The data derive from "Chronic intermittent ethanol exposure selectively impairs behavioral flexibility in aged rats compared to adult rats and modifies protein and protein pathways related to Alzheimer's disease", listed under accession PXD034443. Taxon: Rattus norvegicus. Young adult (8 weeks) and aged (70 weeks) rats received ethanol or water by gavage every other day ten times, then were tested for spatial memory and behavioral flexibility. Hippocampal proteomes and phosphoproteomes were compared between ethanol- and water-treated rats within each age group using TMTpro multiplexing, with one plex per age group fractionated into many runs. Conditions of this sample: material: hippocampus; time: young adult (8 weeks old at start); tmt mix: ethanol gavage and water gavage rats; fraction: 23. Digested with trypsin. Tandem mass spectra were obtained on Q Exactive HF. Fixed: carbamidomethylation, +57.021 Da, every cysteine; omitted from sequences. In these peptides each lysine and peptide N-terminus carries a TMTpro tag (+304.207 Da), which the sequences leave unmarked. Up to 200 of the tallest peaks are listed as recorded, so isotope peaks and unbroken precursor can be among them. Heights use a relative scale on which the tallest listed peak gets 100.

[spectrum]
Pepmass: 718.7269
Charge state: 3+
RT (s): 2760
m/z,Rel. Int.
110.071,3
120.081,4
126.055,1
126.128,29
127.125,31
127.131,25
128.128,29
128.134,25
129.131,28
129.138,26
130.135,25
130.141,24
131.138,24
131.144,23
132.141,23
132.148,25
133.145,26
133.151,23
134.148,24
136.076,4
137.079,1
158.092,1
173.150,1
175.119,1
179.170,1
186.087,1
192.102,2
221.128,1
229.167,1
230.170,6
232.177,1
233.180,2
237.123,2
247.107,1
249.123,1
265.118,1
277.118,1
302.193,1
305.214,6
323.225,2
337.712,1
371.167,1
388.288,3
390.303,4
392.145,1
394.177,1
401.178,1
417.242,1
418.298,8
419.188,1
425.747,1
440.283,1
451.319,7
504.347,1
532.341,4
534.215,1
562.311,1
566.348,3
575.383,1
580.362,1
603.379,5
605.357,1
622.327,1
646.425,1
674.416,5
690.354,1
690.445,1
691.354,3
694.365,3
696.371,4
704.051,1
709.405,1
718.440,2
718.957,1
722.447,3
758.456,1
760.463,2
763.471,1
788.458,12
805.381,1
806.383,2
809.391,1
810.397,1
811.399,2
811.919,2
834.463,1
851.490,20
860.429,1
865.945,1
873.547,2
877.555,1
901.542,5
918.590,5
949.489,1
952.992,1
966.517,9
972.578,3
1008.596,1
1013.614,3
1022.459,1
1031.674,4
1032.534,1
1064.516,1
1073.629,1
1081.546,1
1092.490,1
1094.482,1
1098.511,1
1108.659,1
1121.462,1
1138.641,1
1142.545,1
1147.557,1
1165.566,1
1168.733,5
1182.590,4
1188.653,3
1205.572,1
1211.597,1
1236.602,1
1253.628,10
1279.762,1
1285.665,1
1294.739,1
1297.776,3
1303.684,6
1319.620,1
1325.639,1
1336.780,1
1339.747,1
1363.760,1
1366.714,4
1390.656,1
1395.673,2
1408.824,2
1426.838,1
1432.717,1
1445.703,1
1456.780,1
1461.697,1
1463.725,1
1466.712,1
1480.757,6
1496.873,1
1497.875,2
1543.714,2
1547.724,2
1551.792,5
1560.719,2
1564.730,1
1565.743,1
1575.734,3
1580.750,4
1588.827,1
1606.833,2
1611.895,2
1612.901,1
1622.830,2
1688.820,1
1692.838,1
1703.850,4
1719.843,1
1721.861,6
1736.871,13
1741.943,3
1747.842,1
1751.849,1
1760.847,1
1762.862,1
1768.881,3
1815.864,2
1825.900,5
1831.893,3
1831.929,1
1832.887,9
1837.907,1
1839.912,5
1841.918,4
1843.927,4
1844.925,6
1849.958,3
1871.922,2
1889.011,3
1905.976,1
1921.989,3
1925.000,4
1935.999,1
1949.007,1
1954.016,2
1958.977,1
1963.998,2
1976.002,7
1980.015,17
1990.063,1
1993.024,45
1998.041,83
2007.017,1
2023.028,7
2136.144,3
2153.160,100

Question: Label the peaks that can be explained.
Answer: 451.32 y1 +K, 566.35 y2 +D, 722.45 y3 +R, 851.49 y4 +E, 966.52 y5 +D, 1081.55 y6 +D, 1182.59 y7 +T, 1253.63 y8 +A, 1366.71 y9 +I, 1480.76 y10 +N, 1551.79 y11 +A, 1622.83 y12 +A, 811.92 y12^2+, 1736.87 y13 +N, 418.30 b1 +I, 532.34 b2 +N, 603.38 b3 +A, 674.42 b4 +A, 788.46 b5 +N, 901.54 b6 +I, 972.58 b7 +A, 1073.63 b8 +T, 1188.65 b9 +D, 1303.68 b10 +D, 1432.72 b11 +E, 1588.83 b12 +R, 1703.85 b13 +D, 834.46 y4-17, 417.24 y4-18^2+, 949.49 y5-17, 1064.52 y6-17, 1165.57 y7-17, 1236.60 y8-17, 1463.73 y10-17, 1719.84 y13-17, 860.43 y13-17^2+, 1285.67 b10-18, 390.30 a1, 504.35 a2, 575.38 a3, 646.43 a4, 760.46 a5, 873.55 a6, 371.17 internal NAAN, 401.18 internal DER, 305.21 cleaved tag, 126.13 tag reporter, 127.13 tag reporter, 127.13 tag reporter, 128.13 tag reporter, 128.13 tag reporter, 129.13 tag reporter, 129.14 tag reporter, 130.14 tag reporter, 130.14 tag reporter, 131.14 tag reporter, 131.14 tag reporter, 132.14 tag reporter, 132.15 tag reporter, 133.15 tag reporter, 133.15 tag reporter, 134.15 tag reporter

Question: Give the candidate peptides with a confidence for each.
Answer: INAANIATDDERDK
ID confidence: near certain, 99%

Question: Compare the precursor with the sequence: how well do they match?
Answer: Theoretical m/z = 718.7264, thus error = +0.7 ppm.